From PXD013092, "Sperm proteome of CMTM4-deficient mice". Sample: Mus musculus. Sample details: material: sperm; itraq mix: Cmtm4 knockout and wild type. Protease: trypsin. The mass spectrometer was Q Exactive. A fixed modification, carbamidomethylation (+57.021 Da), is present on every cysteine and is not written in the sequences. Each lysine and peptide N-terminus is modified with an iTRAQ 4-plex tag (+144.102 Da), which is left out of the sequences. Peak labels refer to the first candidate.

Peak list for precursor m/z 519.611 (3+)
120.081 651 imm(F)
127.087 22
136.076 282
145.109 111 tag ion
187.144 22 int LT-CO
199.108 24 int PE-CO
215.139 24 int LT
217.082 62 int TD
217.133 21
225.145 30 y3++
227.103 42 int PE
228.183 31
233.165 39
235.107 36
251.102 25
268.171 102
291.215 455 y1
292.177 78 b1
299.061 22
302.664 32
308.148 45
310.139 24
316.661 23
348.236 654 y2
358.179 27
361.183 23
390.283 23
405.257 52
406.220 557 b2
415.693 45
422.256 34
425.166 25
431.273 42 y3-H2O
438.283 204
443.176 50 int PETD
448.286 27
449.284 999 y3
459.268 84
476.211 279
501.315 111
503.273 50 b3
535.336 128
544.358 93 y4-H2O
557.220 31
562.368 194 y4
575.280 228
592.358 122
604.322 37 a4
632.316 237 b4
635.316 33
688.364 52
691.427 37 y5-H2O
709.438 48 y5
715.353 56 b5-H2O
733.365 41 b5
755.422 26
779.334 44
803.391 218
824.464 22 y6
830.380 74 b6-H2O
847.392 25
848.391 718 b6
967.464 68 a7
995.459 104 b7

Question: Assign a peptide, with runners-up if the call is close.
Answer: FNPETDFLTGK
Conf.: 0.99

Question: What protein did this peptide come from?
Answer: Aconitate hydratase, mitochondrial (Aco2, Q99KI0), residues 507 to 517.

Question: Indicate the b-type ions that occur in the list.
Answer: b1, b2, b3, b4, b5, b6 and b7.

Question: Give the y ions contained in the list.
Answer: y1, y2, y3, y4, y5 and y6.